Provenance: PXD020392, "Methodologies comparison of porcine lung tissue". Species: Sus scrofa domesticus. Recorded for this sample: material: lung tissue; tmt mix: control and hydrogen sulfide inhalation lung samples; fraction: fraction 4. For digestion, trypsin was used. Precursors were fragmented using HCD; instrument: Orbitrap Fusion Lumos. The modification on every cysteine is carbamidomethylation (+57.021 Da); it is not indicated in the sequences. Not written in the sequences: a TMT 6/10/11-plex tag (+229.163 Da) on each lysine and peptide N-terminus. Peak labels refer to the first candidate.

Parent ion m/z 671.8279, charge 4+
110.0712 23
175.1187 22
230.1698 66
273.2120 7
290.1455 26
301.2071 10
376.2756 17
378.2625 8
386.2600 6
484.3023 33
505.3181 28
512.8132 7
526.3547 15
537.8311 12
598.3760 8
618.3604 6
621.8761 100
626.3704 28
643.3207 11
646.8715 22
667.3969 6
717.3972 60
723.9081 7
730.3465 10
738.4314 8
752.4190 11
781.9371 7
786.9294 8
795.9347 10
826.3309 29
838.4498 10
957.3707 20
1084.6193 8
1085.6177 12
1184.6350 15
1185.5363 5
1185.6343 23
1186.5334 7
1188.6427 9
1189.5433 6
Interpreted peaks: 110.07 H immonium, 175.12 y(1), 230.17 tag ion, 273.21 a(1), 290.15 y(2), 301.21 b(1), 378.26 b(3)++, 484.30 b(5)++, 512.81 b(6)++, 618.36 b(9)++, 646.87 b(10)++, 667.40 PKPD internal, 723.91 b(12)++, 752.42 b(13)++, 786.93 b(14)-H2O++, 795.93 b(14)++, 826.33 y(8), 957.37 y(9)
Suggested sequence: APKPDGPGGGPGGSHMGGSYGDDR, 0.99
PTMs: only the fixed ones | Molecular formula: C107[13C]8H176N32[15N]2O38S | Monoisotopic mass: 2683.2815 Da | Precursor mass error: +0.4 ppm | Explained intensity: 44% | Cleavages seen: 13 of 23